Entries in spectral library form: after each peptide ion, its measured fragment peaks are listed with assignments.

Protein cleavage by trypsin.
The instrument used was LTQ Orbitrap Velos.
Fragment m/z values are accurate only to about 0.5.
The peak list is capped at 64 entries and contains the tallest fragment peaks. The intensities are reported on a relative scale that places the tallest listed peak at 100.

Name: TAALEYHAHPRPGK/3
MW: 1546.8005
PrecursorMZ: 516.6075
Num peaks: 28
173.04 5 b2
244.19 3 b3
266.21 1
301.28 1
375.37 1
416.67 4 b11^3+
417.40 2
459.47 11 y12^3+
473.88 2
477.77 2
481.26 3
483.10 2
489.97 3
531.96 9 y9^2+
554.36 4 y5
555.44 1 y5 iso1
596.52 16 y10^2+
597.44 2
614.52 1
624.56 3 b11^2+
653.08 23 y11^2+
653.91 5
688.60 100 y12^2+
689.40 18
710.49 2
724.05 4 y13^2+
725.10 1
832.49 2
How sure: 99%

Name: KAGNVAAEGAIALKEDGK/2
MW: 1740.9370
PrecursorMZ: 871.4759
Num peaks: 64
319.37 8 y3
369.07 6
369.83 5
396.40 5
425.35 5
430.31 15 y4-H2O
442.30 8 a5
448.42 9 y4
453.34 11 b5-NH3
470.38 12 b5
487.40 8
506.38 8
524.37 12 b6-NH3
541.33 8 b6
557.28 11
558.39 12 y5-H2O
576.42 22 y5
594.38 7 b7-H2O
595.39 6
612.48 16 b7
671.58 9
689.45 23 y6
706.43 25
707.57 17
760.63 34 y7
761.60 24
770.12 100 b16^2+
802.03 38
807.73 82 y17^2+
836.90 38
837.56 25
841.34 69
894.66 8
903.92 13
918.10 8
945.21 20
954.66 29 a11
982.68 32 b11
983.61 19
1001.67 49 y10
1002.67 26 y10 iso1
1053.67 27 b12
1054.63 9 b12 iso1
1055.68 8
1070.66 6
1112.83 8 y11-H2O
1130.74 24 y11
1131.64 15 y11 iso1
1132.68 11
1166.68 32 b13
1167.74 31
1201.68 28 y12
1202.65 20 y12 iso1
1254.84 6 y13-H2O
1272.70 49 y13
1273.74 20 y13 iso1
1274.70 10
1294.75 12 b14
1295.75 11 b14 iso1
1371.96 5 y14
1372.85 6
1423.86 7 b15
1424.83 5 b15 iso1
1538.89 5 b16
How sure: 99%

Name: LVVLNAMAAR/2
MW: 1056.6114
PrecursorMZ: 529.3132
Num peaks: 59
157.15 1
175.18 9 y1
183.17 2
185.15 29 a2
186.23 4
187.15 1
192.15 1
199.18 2
203.13 2
211.46 2
213.13 65 b2
214.20 5
215.19 2
219.23 1
220.28 1
227.32 2
228.21 1
229.22 1
234.33 2
244.29 2
246.29 8 y2
247.25 1
267.32 12
268.36 5
294.05 7
312.36 31 b3
317.27 19 y3
326.31 5
327.41 4
397.35 10 a4
423.49 27 y8^2+
425.31 23 b4
448.36 35 y4
449.35 8 y4 iso1
478.78 7
494.20 12
495.12 6
499.57 8
586.48 11
593.31 13 b6-NH3
610.46 13 b6
633.35 76 y6
634.42 18 y6 iso1
635.36 9
654.24 6
686.91 13
724.55 10 b7-NH3
729.57 8 y7-NH3
746.54 62 y7
747.51 17 y7 iso1
761.57 7
817.73 5
828.63 3 y8-NH3
844.68 8
845.61 100 y8
846.60 29 y8 iso1
884.59 4
944.69 2
970.49 1
How sure: 99%

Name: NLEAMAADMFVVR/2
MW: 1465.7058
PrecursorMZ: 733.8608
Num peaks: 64
211.26 4 b2-NH3
226.24 3
228.22 10 b2
231.17 3
233.17 3
242.20 3
243.12 5
267.42 5
274.38 14 y2
339.26 9 b3-H2O
357.35 18 b3
373.35 15 y3
409.47 14
421.42 11
428.32 20 b4
466.04 13
494.39 16
514.45 15
520.44 46 y4
543.66 38
630.58 32 b6
673.43 45
690.55 82
691.59 43
693.84 100
694.50 48
702.28 58
766.47 63 y6
767.44 28 y6 iso1
790.82 36
791.64 45
837.58 74 y7
838.59 37 y7 iso1
847.81 22
852.90 21
876.27 32
904.42 26
905.23 26
908.54 83 y8
909.41 29 y8 iso1
947.65 24 b9
961.31 17
963.27 31
964.55 18
984.83 15
1039.47 41 y9
1040.66 17 y9 iso1
1044.21 13
1076.56 21 b10-H2O
1077.64 17
1094.55 16 b10
1110.72 45 y10
1111.58 20 y10 iso1
1131.85 14
1191.72 9
1192.74 12
1193.69 9
1194.68 9
1221.30 7
1239.74 17 y11
1292.58 6 b12
1293.60 9
1294.78 5
1354.70 4
How sure: 99%

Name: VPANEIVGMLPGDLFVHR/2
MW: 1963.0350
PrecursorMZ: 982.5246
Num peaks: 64
312.34 2 y2
410.18 3
412.30 8
466.29 3
480.33 5
494.24 4 b5-NH3
508.19 4
511.26 5 b5
525.20 10
552.32 4
579.34 3
589.32 3
596.42 5 a6
607.41 9 b6-NH3
624.32 12 b6
666.45 4
671.49 19 y5
672.51 7 y5 iso1
681.51 5
706.57 5 b7-NH3
763.53 3 b8-NH3
768.85 3
783.54 4
805.25 4
843.54 5 y7
848.75 8
849.57 5
884.69 8 y16^2+
911.77 14
933.56 9
940.61 100 y8
941.59 46 y8 iso1
942.69 17
943.51 11
1007.57 4 b10-NH3
1024.61 8 b10
1025.65 5 b10 iso1
1053.63 32 y9
1054.62 19 y9 iso1
1055.61 5
1081.86 4
1103.75 12 b11-H2O
1104.84 7 b11-H2O iso1
1116.96 3
1175.90 3
1184.69 11 y10
1185.64 11
1186.69 4
1241.62 43 y11
1242.64 36 y11 iso1
1243.76 14
1244.81 6
1320.68 4
1340.76 27 y12
1341.82 14 y12 iso1
1342.75 9
1343.75 3
1412.74 5
1453.90 7 y13
1454.83 3 y13 iso1
1455.88 3
1582.88 3 y14
1770.42 2
1791.28 5
How sure: 99%